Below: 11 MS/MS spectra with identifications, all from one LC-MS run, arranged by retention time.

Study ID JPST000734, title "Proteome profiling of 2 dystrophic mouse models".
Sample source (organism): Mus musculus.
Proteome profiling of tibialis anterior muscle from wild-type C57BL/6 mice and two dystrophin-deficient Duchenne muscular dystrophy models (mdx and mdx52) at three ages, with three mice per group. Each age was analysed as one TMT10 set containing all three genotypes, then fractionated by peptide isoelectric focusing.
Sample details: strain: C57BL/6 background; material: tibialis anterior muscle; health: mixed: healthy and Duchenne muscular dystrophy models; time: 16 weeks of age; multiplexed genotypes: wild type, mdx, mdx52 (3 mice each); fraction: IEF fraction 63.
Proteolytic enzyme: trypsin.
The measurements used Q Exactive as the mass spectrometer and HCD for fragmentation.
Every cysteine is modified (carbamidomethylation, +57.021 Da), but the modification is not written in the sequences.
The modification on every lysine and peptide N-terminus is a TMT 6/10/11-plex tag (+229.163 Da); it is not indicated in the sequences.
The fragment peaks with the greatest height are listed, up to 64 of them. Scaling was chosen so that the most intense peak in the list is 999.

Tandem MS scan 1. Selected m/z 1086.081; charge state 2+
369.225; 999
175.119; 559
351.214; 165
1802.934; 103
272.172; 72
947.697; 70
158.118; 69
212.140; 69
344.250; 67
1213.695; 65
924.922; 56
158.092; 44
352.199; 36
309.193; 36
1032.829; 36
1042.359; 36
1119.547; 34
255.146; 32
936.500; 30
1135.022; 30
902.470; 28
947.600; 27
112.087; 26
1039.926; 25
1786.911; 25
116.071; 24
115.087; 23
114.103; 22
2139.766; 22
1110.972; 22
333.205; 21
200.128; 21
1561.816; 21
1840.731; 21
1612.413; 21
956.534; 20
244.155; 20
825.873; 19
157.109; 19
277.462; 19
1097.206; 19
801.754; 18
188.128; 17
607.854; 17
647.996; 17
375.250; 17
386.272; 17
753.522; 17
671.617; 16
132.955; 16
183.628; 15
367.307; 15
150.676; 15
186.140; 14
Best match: RPKEEDTSAGTGDPPR
Estimated confidence: 90%
Elemental formula: C85[13C]8H153N25[15N]2O32
Calculated monoisotopic mass: 2170.1384 Da
Bond coverage: 5 of 15
From protein: Ubiquitin carboxyl-terminal hydrolase 5 (Usp5, P56399)
Identified fragments: 369.23 [y3] | 175.12 [y1] | 351.21 [y3-H2O] | 1802.93 [b13] | 272.17 [y2] | 1213.70 [b6] | 158.09 [y1-NH3] | 352.20 [y3-NH3] | 255.15 [y2-NH3] | 112.09 [Imm-R-NH3] | 157.11 [y1-H2O] | 386.27 [b1]

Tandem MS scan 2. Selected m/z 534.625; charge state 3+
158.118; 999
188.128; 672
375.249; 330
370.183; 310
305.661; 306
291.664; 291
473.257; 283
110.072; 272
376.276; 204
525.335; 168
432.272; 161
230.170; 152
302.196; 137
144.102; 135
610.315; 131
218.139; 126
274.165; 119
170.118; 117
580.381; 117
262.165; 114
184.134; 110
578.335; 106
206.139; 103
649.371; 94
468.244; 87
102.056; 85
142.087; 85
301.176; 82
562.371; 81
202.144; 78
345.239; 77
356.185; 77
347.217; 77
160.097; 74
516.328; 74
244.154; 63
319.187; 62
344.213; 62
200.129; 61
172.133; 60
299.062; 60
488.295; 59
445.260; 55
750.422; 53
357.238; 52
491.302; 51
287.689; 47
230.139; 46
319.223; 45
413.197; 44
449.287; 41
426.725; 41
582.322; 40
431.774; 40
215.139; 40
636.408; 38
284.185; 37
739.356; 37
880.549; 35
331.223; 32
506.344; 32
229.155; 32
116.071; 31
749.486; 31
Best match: NEHELTASDK
Estimated confidence: 99%
Elemental formula: C62[13C]8H114N16[15N]2O24
Calculated monoisotopic mass: 1600.8462 Da
Bond coverage: 9 of 9
From protein: Titin (Ttn, A2ASS6)
Identified fragments: 370.18 [b4^2+] | 305.66 [b3^2+] | 473.26 [b2] | 110.07 [Imm-H] | 376.28 [y1] | 230.17 [intact tag] | 610.32 [b3] | 578.34 [y3] | 649.37 [y4] | 468.24 [b6-H2O^2+] | 102.06 [Imm-E] | 344.21 [b1] | 445.26 [a2] | 750.42 [y5] | 491.30 [y2] | 426.73 [b5^2+] | 582.32 [a3] | 739.36 [b4]

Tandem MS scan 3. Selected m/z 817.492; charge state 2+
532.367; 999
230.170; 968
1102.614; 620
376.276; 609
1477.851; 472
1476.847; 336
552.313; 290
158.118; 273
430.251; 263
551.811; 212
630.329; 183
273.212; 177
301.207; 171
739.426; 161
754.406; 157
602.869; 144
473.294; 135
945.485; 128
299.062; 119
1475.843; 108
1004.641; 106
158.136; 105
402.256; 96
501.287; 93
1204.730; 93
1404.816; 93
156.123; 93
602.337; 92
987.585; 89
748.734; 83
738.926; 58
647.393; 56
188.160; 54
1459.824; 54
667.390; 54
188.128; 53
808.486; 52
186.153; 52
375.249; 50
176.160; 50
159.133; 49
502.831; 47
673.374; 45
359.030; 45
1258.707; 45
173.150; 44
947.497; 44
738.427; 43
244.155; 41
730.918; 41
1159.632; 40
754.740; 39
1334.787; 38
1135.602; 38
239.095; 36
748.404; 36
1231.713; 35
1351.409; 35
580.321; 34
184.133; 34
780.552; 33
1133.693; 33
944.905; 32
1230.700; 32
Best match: AEAEKDGVK
Estimated confidence: 99%
Elemental formula: C63[13C]12H127N14[15N]3O22
Calculated monoisotopic mass: 1632.9655 Da
Bond coverage: 8 of 8
From protein: Ubiquitin-conjugating enzyme E2 R2 (Ube2r2, Q6ZWZ2)
Identified fragments: 532.37 [y3] | 230.17 [intact tag] | 1102.61 [b6] | 376.28 [y1] | 552.31 [b6^2+ iso1] | 430.25 [b2] | 551.81 [b6^2+] | 630.33 [b4] | 273.21 [a1] | 301.21 [b1] | 602.87 [y7^2+] | 473.29 [a3] | 402.26 [a2] | 501.29 [b3] | 1204.73 [y7] | 602.34 [a4] | 987.59 [b5] | 647.39 [y4] | 667.39 [y8^2+] | 808.49 [parent-H2O^2+] | 502.83 [y5^2+] | 673.37 [int(AEKD)] | 1258.71 [b8] | 1159.63 [b7] | 580.32 [b7^2+] | 1133.69 [y6]

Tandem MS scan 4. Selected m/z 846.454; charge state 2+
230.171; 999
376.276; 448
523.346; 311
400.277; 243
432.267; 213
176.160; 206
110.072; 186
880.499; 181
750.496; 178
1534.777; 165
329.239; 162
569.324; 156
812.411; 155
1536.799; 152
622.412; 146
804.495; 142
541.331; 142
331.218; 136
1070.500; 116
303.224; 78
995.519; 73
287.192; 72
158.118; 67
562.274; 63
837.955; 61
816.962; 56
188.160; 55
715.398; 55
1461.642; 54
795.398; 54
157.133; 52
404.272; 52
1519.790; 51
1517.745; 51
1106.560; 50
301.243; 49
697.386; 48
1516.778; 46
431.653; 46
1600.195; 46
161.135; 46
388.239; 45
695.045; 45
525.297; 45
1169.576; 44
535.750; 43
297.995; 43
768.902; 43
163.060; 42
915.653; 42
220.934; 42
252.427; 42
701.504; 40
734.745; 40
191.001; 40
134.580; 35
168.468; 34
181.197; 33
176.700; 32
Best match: TTHQDEEVFK
Estimated confidence: 99%
Elemental formula: C69[13C]8H120N16[15N]2O24
Calculated monoisotopic mass: 1690.8932 Da
Bond coverage: 8 of 9
Identified fragments: 230.17 [intact tag] | 376.28 [y1] | 523.35 [y2] | 432.27 [b2] | 110.07 [Imm-H] | 880.50 [y5] | 569.32 [b3] | 812.41 [b5] | 622.41 [y3] | 541.33 [a3] | 331.22 [b1] | 1070.50 [b7] | 303.22 [a1] | 995.52 [y6] | 404.27 [a2] | 1106.56 [y7-NH3] | 697.39 [b4] | 1169.58 [b8] | 535.75 [b7^2+]

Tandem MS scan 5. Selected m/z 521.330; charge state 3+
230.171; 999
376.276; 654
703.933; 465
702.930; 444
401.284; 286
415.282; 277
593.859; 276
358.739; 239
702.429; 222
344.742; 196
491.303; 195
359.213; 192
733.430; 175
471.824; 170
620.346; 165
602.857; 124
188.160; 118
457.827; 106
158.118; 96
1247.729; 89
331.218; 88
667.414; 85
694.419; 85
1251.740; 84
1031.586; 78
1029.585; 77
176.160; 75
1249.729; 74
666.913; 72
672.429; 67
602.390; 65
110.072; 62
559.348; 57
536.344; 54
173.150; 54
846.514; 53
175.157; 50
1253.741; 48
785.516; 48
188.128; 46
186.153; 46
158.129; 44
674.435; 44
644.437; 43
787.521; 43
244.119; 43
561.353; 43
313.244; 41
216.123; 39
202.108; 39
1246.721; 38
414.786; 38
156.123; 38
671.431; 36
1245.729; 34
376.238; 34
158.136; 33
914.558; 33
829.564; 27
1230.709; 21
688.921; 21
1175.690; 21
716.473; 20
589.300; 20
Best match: EKIIEDK
Estimated confidence: 99%
Elemental formula: C62[13C]12H127N12[15N]3O20
Calculated monoisotopic mass: 1560.9695 Da
Bond coverage: 6 of 6
From protein: Zinc finger CCCH domain-containing protein 15 (Zc3h15, Q3TIV5)
Identified fragments: 230.17 [intact tag] | 376.28 [y1] | 415.28 [b3^2+] | 593.86 [b6^2+] | 358.74 [b2^2+] | 491.30 [y2] | 359.21 [b1] | 733.43 [y4] | 471.82 [b4^2+] | 620.35 [y3] | 331.22 [a1] | 602.39 [y6^2+] | 536.34 [b5^2+] | 846.51 [y5] | 829.56 [b3] | 716.47 [b2]

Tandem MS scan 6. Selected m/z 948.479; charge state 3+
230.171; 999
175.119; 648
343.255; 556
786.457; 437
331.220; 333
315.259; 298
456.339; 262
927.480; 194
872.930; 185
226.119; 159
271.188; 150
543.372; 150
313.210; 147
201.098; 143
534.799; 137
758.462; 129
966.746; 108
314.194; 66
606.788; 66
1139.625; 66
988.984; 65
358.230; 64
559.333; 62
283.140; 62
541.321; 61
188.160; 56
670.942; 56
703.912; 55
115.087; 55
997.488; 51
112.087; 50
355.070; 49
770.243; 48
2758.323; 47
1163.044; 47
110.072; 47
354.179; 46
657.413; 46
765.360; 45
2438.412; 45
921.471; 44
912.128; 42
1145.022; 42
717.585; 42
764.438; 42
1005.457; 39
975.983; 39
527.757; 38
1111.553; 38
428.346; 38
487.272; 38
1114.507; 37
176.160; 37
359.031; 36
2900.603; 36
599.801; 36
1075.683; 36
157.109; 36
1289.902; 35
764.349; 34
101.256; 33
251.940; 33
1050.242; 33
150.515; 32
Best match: IISGGEPQGALTSTM(+15.99)THNEDLDRR
Estimated confidence: 90%
Elemental formula: C114[13C]4H196N35[15N]O43S
Calculated monoisotopic mass: 2842.4082 Da
Bond coverage: 10 of 23
From protein: Coiled-coil domain-containing protein 93 (Ccdc93, Q7TQK5)
Identified fragments: 230.17 [intact tag] | 175.12 [y1] | 343.26 [b1] | 786.46 [b6] | 331.22 [y2] | 315.26 [a1] | 456.34 [b2] | 226.12 [int(PQ)] | 543.37 [b3] | 313.21 [y2-H2O] | 758.46 [a6] | 314.19 [y2-NH3] | 1139.63 [b10] | 559.33 [y4] | 283.14 [int(PQG)] | 541.32 [y4-H2O] | 112.09 [Imm-R-NH3] | 110.07 [Imm-H] | 354.18 [int(PQGA)] | 657.41 [b5] | 527.76 [y8^2+] | 428.35 [a2] | 157.11 [y1-H2O]

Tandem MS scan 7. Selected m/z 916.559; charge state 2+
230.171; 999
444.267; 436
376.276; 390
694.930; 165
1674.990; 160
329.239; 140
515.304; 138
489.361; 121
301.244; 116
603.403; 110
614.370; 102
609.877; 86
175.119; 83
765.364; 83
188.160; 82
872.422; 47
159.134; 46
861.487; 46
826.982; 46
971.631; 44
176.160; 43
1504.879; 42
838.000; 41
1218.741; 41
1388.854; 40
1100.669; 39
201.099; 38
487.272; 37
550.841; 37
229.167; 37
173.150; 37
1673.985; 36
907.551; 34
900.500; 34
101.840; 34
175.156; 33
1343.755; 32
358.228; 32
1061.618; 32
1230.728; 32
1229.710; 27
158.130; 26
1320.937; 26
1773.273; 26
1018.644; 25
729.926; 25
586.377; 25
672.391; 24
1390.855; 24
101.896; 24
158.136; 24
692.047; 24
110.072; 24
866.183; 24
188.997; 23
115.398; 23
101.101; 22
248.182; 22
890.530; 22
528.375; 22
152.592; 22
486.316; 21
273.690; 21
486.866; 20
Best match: VDAVKEENLK
Estimated confidence: 99%
Elemental formula: C73[13C]12H145N16[15N]3O24
Calculated monoisotopic mass: 1831.1023 Da
Bond coverage: 9 of 9
From protein: Short coiled-coil protein (Scoc, Q78YZ6)
Identified fragments: 230.17 [intact tag] | 444.27 [b2] | 376.28 [y1] | 694.93 [y8^2+] | 329.24 [b1] | 515.30 [b3] | 489.36 [y2] | 301.24 [a1] | 603.40 [y3] | 614.37 [b4] | 609.88 [y6^2+] | 861.49 [y5] | 971.63 [b5] | 1218.74 [y6] | 1388.85 [y8] | 1100.67 [b6] | 550.84 [b6^2+] | 907.55 [parent-H2O^2+] | 1343.76 [b8] | 1229.71 [b7] | 586.38 [y3-NH3] | 528.38 [int(AVK)] | 486.32 [b5^2+]

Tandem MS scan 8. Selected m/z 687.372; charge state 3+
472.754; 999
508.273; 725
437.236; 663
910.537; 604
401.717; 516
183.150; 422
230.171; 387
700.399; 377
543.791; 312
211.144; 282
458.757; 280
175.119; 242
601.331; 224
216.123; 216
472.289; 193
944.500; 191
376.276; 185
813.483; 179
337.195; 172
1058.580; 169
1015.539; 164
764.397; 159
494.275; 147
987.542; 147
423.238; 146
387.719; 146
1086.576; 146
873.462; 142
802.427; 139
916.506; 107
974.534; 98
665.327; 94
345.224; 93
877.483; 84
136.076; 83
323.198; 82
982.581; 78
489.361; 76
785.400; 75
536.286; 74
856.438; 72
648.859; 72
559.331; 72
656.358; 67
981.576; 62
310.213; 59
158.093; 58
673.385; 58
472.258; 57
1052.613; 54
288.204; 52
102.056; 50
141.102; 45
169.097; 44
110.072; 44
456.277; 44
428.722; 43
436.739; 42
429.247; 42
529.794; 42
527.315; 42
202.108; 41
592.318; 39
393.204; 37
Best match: RSAEEAAAAPLVETM(+15.99)LR
Estimated confidence: 99%
Elemental formula: C84[13C]4H151N24[15N]O29S
Calculated monoisotopic mass: 2059.0935 Da
Bond coverage: 12 of 16
From protein: Carnosine synthase 1 (Carns1, Q6ZPS2)
Identified fragments: 472.75 [b7^2+] | 508.27 [b8^2+] | 437.24 [b6^2+] | 910.54 [y8-CH4SO] | 401.72 [b5^2+] | 183.15 [int(PL-CO)] | 230.17 [intact tag] | 700.40 [y6-CH4SO] | 543.79 [b9^2+] | 211.14 [int(PL)] | 175.12 [y1] | 601.33 [y5-CH4SO] | 472.29 [y4-CH4SO] | 944.50 [b7] | 813.48 [y7-CH4SO] | 337.20 [b4^2+] | 1058.58 [a9] | 1015.54 [b8] | 764.40 [y6] | 987.54 [a8] | 1086.58 [b9] | 873.46 [b6] | 802.43 [b5] | 916.51 [a7] | 974.53 [y8] | 665.33 [y5] | 877.48 [y7] | 785.40 [b5-NH3] | 536.29 [y4] | 856.44 [b6-NH3] | 648.86 [b11^2+] | 656.36 [b4-NH3] | 981.58 [y9-CH4SO] | 310.21 [int(PLV)] | 158.09 [y1-NH3] | 673.39 [b4] | 1052.61 [y10-CH4SO] | 288.20 [y2] | 102.06 [Imm-E] | 141.10 [int(AP-CO)] | 169.10 [int(AP)] | 456.28 [b2-NH3] | 428.72 [b6-NH3^2+] | 527.32 [b3-NH3] | 592.32 [b10^2+] | 393.20 [b5-NH3^2+]

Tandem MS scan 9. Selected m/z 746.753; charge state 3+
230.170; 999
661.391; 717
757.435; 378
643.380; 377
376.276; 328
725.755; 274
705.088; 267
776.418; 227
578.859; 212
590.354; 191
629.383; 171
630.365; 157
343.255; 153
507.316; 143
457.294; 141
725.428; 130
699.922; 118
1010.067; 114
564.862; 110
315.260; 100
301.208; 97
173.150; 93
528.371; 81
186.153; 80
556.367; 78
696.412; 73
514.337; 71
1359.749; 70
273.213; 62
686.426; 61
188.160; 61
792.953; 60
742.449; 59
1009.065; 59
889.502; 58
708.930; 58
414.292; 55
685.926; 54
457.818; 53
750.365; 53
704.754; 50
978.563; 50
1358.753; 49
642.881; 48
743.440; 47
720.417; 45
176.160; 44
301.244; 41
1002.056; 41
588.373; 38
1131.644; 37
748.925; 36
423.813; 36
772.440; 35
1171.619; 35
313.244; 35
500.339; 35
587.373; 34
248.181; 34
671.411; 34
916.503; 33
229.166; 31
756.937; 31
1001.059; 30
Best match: LNVKNEELDAM(+15.99)MK
Estimated confidence: 98%
Elemental formula: C88[13C]12H171N20[15N]3O29S2
Calculated monoisotopic mass: 2237.2368 Da
Bond coverage: 11 of 12
Identified fragments: 230.17 [intact tag] | 661.39 [y4-CH4SO] | 757.44 [b9^2+] | 643.38 [b7^2+] | 376.28 [y1] | 776.42 [y5-CH4SO] | 578.86 [b6^2+] | 590.35 [y3-CH4SO] | 343.26 [b1] | 507.32 [y2] | 457.29 [b2] | 699.92 [b8^2+] | 315.26 [a1] | 528.37 [a3] | 556.37 [b3] | 514.34 [b5^2+] | 792.95 [b10^2+] | 889.50 [y6-CH4SO] | 748.93 [b9-NH3^2+]

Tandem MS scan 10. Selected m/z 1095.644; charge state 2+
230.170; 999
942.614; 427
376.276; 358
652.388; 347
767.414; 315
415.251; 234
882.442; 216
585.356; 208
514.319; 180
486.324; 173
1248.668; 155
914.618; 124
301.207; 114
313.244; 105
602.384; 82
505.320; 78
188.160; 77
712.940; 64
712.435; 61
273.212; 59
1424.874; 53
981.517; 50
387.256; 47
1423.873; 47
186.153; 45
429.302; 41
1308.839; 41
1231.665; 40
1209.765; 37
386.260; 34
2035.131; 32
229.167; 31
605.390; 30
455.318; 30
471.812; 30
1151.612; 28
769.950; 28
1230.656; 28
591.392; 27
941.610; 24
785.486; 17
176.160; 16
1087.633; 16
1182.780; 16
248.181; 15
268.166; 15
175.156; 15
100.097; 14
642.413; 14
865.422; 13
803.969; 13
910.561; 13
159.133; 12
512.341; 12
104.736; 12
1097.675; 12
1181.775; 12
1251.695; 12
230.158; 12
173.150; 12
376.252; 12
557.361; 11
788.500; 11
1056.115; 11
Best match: ANVAKPGLVDDFEK
Estimated confidence: 99%
Elemental formula: C91[13C]12H167N20[15N]3O28
Calculated monoisotopic mass: 2189.2665 Da
Bond coverage: 12 of 13
From protein: ATP synthase peripheral stalk subunit d, mitochondrial (Atp5pd, Q9DCX2)
Identified fragments: 230.17 [intact tag] | 942.61 [b5] | 376.28 [y1] | 652.39 [y3] | 767.41 [y4] | 415.25 [b2] | 882.44 [y5] | 585.36 [b4] | 514.32 [b3] | 486.32 [a3] | 1248.67 [y9] | 914.62 [a5] | 301.21 [b1] | 505.32 [y2] | 712.94 [b10^2+ iso1] | 712.44 [b10^2+] | 273.21 [a1] | 1424.87 [b10 iso1] | 981.52 [y6] | 387.26 [a2] | 1423.87 [b10] | 429.30 [int(AK)] | 1308.84 [b9] | 1231.67 [y9-H2O iso1] | 1209.77 [b8] | 605.39 [b8^2+] | 455.32 [int(KP)] | 1151.61 [y8] | 769.95 [b11^2+] | 1230.66 [y9-H2O] | 1182.78 [a8 iso1] | 268.17 [int(PGL)] | 642.41 [int(NVAK)] | 865.42 [y5-NH3] | 512.34 [int(KPG)] | 1181.78 [a8] | 557.36 [a4]

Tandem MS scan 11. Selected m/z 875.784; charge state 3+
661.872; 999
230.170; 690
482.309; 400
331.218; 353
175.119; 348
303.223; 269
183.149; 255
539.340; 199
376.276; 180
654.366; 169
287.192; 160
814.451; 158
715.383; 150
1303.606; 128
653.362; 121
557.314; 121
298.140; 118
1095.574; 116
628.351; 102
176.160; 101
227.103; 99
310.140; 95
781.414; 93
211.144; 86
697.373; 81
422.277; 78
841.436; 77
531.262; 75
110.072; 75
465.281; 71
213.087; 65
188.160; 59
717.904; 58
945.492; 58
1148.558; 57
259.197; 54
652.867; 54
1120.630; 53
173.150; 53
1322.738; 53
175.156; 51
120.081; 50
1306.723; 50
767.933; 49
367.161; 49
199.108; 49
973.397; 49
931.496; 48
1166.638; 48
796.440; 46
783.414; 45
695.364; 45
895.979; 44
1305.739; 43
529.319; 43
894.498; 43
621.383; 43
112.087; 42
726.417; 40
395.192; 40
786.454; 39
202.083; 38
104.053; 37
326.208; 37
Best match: TPEASVMNEDPISNLCRPPLR
Estimated confidence: 90%
Elemental formula: C108[13C]4H186N31[15N]O36S2
Calculated monoisotopic mass: 2624.3253 Da
Bond coverage: 9 of 20
From protein: Torsin-1A-interacting protein 1 (Tor1aip1, Q921T2)
Identified fragments: 661.87 [y11^2+] | 230.17 [intact tag] | 482.31 [y4] | 331.22 [b1] | 175.12 [y1] | 303.22 [a1] | 183.15 [int(PI-CO)] | 814.45 [b6] | 715.38 [b5] | 1303.61 [b10] | 653.36 [y11-NH3^2+] | 557.31 [b3] | 298.14 [int(PEA)] | 1095.57 [y9-NH3] | 628.35 [b4] | 227.10 [int(PE)] | 781.41 [y6-NH3] | 211.14 [int(PI)] | 697.37 [b5-H2O] | 465.28 [y4-NH3] | 213.09 [int(DP)] | 945.49 [b7] | 652.87 [y11-H2O^2+] | 1322.74 [y11] | 199.11 [int(PE-CO)] | 796.44 [b6-H2O] | 529.32 [a3] | 894.50 [y7-NH3] | 621.38 [y5-NH3] | 112.09 [Imm-R-NH3] | 786.45 [a6] | 202.08 [int(SN)] | 104.05 [Imm-M]